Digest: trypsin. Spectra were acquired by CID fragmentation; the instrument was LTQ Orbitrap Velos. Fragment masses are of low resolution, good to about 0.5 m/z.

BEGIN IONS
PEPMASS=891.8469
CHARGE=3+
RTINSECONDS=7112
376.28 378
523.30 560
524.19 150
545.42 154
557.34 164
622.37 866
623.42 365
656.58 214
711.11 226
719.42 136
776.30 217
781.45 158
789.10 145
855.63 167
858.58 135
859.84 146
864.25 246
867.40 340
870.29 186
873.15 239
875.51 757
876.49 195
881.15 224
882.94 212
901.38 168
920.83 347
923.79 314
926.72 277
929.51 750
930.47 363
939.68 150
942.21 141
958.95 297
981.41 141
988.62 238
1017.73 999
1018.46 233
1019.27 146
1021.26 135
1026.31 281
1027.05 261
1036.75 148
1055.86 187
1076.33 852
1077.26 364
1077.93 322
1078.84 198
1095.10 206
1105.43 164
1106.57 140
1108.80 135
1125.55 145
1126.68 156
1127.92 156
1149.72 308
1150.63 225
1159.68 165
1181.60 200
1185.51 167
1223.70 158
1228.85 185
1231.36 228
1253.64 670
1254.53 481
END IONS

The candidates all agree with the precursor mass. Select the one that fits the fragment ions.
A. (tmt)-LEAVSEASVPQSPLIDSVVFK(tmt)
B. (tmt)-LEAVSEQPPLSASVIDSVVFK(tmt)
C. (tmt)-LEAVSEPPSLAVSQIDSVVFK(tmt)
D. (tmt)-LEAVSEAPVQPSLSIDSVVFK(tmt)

(D)
Matching the b and y ions to the spectrum gives 10 for A, 6 for B, 8 for C and 12 for D.

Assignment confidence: confident
Ion assignments: y1 = 376.28 | y2 = 523.30 | y3 = 622.37 | y7 = 1036.75 | y11(2+) = 711.11 | y14(2+) = 873.15 | b6 = 858.58 | b7 = 929.51 | b9 = 1125.55 | b10 = 1253.64 | b12(2+) = 719.42 | b18(2+) = 1027.05 | b19(2+) = 1076.33 | b20(2+) = 1149.72 | b18-H2O(2+) = 1017.73 | y2 isotope = 524.19 | y3 isotope = 623.42 | b7 isotope = 930.47 | b10 isotope = 1254.53